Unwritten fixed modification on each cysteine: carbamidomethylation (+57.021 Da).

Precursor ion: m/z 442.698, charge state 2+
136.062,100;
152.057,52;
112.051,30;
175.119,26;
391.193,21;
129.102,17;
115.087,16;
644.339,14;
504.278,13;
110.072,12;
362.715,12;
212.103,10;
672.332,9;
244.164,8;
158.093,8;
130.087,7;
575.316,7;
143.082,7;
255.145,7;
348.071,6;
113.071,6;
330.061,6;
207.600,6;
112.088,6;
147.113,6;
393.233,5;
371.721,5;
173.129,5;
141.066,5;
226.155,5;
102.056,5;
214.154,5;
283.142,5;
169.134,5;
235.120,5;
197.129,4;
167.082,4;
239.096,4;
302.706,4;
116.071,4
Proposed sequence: AAS[Phospho]AISER
Confidence: high
Modifications: phosphorylation on S3 | Calculated mass: 883.3801 Da | Matched intensity: 29% | Bond coverage: 5 of 7 | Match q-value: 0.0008 | Source protein: Peroxisomal membrane protein PEX14 (pex33, Q7RY61) | Protein's organism: Neurospora crassa | Residues whose order the peaks leave open: S6-E7
Matched peaks:
102.056	imm(E)
112.088	imm(R-NH3)
115.087	a2
143.082	b2
158.093	y1-NH3
175.119	y1
212.103	b3-H3PO4
283.142	b4-H3PO4
391.193	y3
504.278	y4
575.316	y5
644.339	y6-H3PO4

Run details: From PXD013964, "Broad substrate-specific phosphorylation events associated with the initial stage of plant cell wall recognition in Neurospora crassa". The specimen is from Neurospora crassa. Sample details: strain: FGSC 2489; genotype: wild type; medium: Vogel's salts, pre-grown on 2% sucrose; treatment: cellobiose; dose: 0.5%; time: 2 minute; extract: IMAC phosphopeptide enrichment. Proteins were subjected to digestion with trypsin. Data acquired on Q Exactive.